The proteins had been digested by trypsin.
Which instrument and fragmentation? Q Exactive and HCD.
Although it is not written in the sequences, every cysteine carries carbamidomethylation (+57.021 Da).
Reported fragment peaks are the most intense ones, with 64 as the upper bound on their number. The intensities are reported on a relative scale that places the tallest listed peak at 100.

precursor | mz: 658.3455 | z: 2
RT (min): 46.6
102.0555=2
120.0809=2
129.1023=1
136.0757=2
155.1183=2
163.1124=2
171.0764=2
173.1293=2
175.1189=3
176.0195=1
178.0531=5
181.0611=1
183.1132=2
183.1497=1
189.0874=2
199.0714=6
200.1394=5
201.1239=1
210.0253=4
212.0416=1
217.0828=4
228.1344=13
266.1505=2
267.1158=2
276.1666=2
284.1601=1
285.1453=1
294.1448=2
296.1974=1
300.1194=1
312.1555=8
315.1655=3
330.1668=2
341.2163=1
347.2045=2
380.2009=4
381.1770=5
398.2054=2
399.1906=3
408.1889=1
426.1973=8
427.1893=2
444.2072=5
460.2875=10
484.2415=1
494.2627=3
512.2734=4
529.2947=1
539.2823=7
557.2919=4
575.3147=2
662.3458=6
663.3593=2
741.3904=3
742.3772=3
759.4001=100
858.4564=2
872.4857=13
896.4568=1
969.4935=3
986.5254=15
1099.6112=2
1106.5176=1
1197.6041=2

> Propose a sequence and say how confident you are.
ESLNLPSDLATR [confident, 99%]

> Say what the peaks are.
102.0555 → a_1
173.1293 → internal-SL-CO
175.1189 → y_1
183.1132 → internal-SL-H2O
189.0874 → a_2
199.0714 → b_2-H2O
200.1394 → internal-LN-CO
201.1239 → internal-SL
217.0828 → b_2
228.1344 → internal-LN
276.1666 → y_2
300.1194 → internal-PSD
312.1555 → b_3-H2O
315.1655 → internal-SLN
330.1668 → b_3
341.2163 → internal-LNL
347.2045 → y_3
380.2009 → y_7^2+
426.1973 → b_4-H2O
444.2072 → b_4
460.2875 → y_4
484.2415 → internal-PSDLA
529.2947 → a_5
539.2823 → b_5-H2O
557.2919 → b_5
575.3147 → y_5
662.3458 → y_6
742.3772 → y_7-NH3
759.4001 → y_7
872.4857 → y_8
969.4935 → b_9
986.5254 → y_9
1099.6112 → y_10

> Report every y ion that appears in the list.
y1, y2, y3, y4, y5, y6, y7, y8, y9 and y10.

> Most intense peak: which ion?
Assignment for m/z 759.4001: y_7, i.e. the last 7 residues (PSDLATR), charge 1+.

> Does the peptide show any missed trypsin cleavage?
None were missed.